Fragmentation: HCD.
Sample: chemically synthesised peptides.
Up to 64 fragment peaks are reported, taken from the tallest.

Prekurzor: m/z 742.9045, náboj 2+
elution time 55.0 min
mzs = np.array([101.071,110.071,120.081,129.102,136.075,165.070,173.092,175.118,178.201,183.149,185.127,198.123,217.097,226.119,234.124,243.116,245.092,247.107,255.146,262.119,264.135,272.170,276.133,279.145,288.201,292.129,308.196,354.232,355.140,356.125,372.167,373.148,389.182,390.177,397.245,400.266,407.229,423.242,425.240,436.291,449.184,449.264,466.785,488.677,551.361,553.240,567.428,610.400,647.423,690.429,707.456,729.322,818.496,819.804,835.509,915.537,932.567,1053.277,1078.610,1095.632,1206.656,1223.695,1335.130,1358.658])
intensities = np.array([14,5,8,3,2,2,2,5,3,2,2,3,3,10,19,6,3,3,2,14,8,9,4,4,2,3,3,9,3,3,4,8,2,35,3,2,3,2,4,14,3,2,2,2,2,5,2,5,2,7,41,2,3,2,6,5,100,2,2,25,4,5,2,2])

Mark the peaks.
175.118,y1 +R
272.170,y2 +P
400.266,y3 +K
610.400,y5 +PL
707.456,y6 +P
354.232,y6 2+
835.509,y7 +Q
932.567,y8 +P
466.785,y8 2+
1095.632,y9 +Y
1223.695,y10 +Q
262.119,b2 +NF
390.177,b3 +Q
553.240,b4 +Y
255.146,y2-NH3
690.429,y6-NH3
818.496,y7-NH3
915.537,y8-NH3
1078.610,y9-NH3
1206.656,y10-NH3
245.092,b2-NH3
372.167,b3-H2O
373.148,b3-NH3
234.124,a2
198.123,internal PQ-CO
226.119,internal PQ
264.135,internal QY-CO
276.133,internal FQ
292.129,internal QY
308.196,internal PPL
389.182,internal QYP
436.291,internal PPLK
101.071,immonium Q
120.081,immonium F
136.075,immonium Y

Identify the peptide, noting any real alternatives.
1. NFQYPQPPLKPR - 99%

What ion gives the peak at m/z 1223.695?
The signal at m/z 1223.695 corresponds to y10, namely the last 10 residues (QYPQPPLKPR), charge 1+.